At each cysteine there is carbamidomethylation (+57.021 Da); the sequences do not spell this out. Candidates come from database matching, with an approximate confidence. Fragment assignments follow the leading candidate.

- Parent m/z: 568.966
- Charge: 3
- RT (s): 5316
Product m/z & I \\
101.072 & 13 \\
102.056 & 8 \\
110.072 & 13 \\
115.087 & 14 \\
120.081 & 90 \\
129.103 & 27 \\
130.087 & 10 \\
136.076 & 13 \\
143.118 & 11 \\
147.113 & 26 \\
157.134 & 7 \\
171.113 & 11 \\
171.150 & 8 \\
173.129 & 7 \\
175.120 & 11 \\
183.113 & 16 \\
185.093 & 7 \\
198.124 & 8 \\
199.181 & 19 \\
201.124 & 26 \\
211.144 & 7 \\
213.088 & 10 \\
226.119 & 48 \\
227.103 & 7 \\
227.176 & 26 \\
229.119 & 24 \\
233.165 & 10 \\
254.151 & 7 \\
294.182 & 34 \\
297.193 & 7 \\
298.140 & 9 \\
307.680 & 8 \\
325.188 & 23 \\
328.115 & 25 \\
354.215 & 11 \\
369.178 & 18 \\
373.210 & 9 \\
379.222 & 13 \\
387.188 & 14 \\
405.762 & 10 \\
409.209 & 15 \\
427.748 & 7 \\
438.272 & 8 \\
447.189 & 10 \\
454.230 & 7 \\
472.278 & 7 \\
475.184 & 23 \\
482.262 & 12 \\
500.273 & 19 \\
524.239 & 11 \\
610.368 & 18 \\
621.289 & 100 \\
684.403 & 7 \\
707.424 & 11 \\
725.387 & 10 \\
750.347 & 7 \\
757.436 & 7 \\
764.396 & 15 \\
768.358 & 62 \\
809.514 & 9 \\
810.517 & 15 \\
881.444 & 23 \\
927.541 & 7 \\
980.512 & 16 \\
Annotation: 147.11 y1 +K | 294.18 y2 +F | 409.21 y3 +D | 524.24 y4 +D | 621.29 y5 +P | 768.36 y6 +F | 881.44 y7 +I | 980.51 y8 +V | 229.12 b2 +LD | 500.27 b5 +ISA | 725.39 b7 +PQ | 129.10 y1-H2O | 130.09 y1-NH3 | 750.35 y6-H2O | 482.26 b5-H2O | 201.12 a2 | 472.28 a5 | 185.09 internal PD-CO | 198.12 internal PQ-CO | 213.09 internal PD | 226.12 internal PQ | 325.19 internal PQV | 328.12 internal PDD | 387.19 internal DISA | 438.27 internal PQVI | 475.18 internal FPDD | 101.07 Q immonium | 120.08 F immonium
Match: LDISAPQVIFPDDFK
P(correct): 99%
PTMs: none | Chemical formula: C80H121N17O24 | Calculated mass: 1703.8770 Da | Matched intensity: 64% | Bonds covered: 10 of 14 | Neutral mass: 1703.876 Da | Stretches of unproven order: L1-D2, I3-A5, P6-Q7

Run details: Species of origin: Homo sapiens. Experimental condition: material: bladder tissue; method: LC-MS/MS, Q Exactive HF. Protein digestion was performed with trypsin. Fragment ions were generated by HCD.